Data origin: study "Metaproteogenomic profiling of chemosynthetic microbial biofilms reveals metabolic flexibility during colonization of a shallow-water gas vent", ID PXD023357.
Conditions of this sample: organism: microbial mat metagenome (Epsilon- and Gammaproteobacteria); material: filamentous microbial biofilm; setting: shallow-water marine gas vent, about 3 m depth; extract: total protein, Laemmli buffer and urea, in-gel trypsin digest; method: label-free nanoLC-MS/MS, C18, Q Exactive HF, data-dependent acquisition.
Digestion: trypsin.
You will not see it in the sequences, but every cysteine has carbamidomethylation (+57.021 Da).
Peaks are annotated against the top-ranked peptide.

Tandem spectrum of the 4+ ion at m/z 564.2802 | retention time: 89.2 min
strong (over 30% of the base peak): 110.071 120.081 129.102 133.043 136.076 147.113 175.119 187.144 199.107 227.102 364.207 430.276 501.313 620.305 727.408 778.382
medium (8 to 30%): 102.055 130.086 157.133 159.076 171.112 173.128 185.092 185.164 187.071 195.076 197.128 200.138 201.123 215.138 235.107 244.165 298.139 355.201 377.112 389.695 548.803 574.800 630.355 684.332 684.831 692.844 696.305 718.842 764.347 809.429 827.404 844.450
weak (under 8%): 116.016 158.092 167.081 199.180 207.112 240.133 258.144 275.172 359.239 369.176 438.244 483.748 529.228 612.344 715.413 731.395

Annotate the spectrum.
m/z 175.12: y1 +R
m/z 359.24: y3 +AL
m/z 430.28: y4 +A
m/z 501.31: y5 +A
m/z 630.36: y6 +E
m/z 727.41: y7 +P
m/z 364.21: y7^2+
m/z 258.14: b2 +KE
m/z 483.75: b8^2+
m/z 620.31: b10^2+ +LC
m/z 684.33: b12^2+ +AG
m/z 764.35: b13^2+ +C
m/z 158.09: y1-NH3
m/z 612.34: y6-H2O
m/z 355.20: y7-H2O^2+
m/z 240.13: b2-H2O
m/z 298.14: int. PEA
m/z 369.18: int. PEAA
m/z 102.06: E immonium
m/z 110.07: H immonium
m/z 133.04: C(cam) immonium

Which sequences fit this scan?
KEILEEHSLCAGCPEAAALR [90%]; KELLEEHSLCAGCPEAAALR [5%]

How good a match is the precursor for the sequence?
By calculation the m/z is 564.2793, which means an error of +1.6 ppm.

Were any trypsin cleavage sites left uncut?
1 missed, following K1.

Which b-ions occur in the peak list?
b2, b8, b10, b12 and b13.